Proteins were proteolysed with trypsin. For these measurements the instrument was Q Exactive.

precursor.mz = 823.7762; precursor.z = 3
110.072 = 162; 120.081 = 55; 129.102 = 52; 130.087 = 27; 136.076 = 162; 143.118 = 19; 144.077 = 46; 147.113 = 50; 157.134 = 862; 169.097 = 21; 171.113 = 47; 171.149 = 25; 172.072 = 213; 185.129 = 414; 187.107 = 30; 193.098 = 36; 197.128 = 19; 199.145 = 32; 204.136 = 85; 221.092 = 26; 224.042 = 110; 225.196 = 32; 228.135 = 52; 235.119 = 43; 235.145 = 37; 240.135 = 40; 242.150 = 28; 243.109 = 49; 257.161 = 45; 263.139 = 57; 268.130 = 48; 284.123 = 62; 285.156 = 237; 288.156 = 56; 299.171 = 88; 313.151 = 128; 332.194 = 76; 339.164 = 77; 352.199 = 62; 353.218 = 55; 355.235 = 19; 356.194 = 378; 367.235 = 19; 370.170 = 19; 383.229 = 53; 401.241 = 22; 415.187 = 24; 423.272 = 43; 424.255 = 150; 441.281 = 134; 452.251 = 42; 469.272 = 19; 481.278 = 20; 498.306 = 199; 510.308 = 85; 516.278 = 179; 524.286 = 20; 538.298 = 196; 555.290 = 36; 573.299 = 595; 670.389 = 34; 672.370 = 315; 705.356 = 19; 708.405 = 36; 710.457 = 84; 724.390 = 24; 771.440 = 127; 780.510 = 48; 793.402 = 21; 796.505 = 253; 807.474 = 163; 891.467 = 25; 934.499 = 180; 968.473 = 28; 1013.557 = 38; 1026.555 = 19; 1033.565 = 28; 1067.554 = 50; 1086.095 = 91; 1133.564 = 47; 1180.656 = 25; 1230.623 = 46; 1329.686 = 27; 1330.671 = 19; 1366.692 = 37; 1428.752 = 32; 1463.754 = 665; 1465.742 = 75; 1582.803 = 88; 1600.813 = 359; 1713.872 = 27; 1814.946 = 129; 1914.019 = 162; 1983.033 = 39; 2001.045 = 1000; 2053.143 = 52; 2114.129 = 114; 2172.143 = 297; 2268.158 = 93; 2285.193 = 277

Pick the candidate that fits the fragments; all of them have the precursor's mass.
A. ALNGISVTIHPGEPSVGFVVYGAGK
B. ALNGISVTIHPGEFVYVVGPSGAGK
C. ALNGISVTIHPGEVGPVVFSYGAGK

Best fit: B

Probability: 99%
Matched peaks: 110.072 [Imm-H], 120.081 [Imm-F], 129.102 [y1-H2O], 130.087 [y1-NH3], 136.076 [Imm-Y], 143.118 [GI-CO internal], 144.077 [NG-CO internal], 147.113 [y1], 157.134 [a2], 171.113 [GI internal], 171.149 [VV-CO internal], 172.072 [NG internal], 185.129 [b2], 187.107 [y2-NH3], 199.145 [VV internal], 204.136 [y2], 228.135 [LN internal], 235.119 [HP internal], 235.145 [VY-CO internal], 257.161 [y3-H2O], 263.139 [VY internal], 284.123 [PGE internal], 285.156 [LNG internal], 288.156 [SVT internal], 299.171 [b3], 313.151 [PSGA internal], 332.194 [y4], 339.164 [b4-NH3], 352.199 [TIH internal], 353.218 [VVGP internal], 356.194 [b4], 370.170 [PSGAG internal], 401.241 [ISVT internal], 441.281 [a5], 452.251 [b5-NH3], 469.272 [b5], 516.278 [y6], 538.298 [b6-H2O], 555.290 [y7-H2O], 573.299 [y7], 672.370 [y8], 724.390 [y22+++], 771.440 [y9], 934.499 [y10], 1033.565 [y11], 1086.095 [y22++], 1366.692 [y14], 1463.754 [y15], 1582.803 [y16-H2O], 1600.813 [y16], 1713.872 [y17], 1814.946 [y18], 1914.019 [y19], 1983.033 [y20-H2O], 2001.045 [y20], 2114.129 [y21], 2268.158 [y23-NH3], 2285.193 [y23]